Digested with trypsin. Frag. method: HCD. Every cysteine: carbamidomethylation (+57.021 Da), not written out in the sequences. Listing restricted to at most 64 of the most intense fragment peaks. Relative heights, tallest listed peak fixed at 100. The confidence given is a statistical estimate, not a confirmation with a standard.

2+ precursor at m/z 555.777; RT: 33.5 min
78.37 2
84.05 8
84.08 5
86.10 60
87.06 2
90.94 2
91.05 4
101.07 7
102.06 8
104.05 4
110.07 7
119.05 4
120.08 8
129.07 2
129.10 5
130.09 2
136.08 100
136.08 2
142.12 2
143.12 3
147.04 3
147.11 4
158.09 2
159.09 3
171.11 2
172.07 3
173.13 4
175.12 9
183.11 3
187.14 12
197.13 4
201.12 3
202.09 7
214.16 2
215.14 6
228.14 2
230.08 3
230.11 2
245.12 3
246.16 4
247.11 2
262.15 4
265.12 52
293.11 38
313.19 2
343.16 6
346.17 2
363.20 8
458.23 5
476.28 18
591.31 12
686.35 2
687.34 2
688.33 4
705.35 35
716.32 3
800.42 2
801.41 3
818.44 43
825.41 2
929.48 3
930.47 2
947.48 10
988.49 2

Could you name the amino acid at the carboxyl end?
R = arginine.

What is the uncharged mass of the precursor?
The calculation (m/z − 1.00728) × 2 returns 1109.539 Da.

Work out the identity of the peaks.
mz,ion
175.12,y1
262.15,y2
363.20,y3
476.28,y4
591.31,y5
705.35,y6
818.44,y7
947.48,y8
293.11,b2
158.09,y1-NH3
245.12,y2-NH3
346.17,y3-NH3
687.34,y6-H2O
688.33,y6-NH3
800.42,y7-H2O
801.41,y7-NH3
265.12,a2
187.14,int(LT-CO)
197.13,int(LT-H2O)
215.14,int(LT)
228.14,int(IN)
230.08,int(ND)
343.16,int(IND)
84.05,immonium E-H2O
86.10,immonium L/I
87.06,immonium N
102.06,immonium E
136.08,immonium Y

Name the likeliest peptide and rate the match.
* YEINDLTSR | 99%

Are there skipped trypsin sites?
No.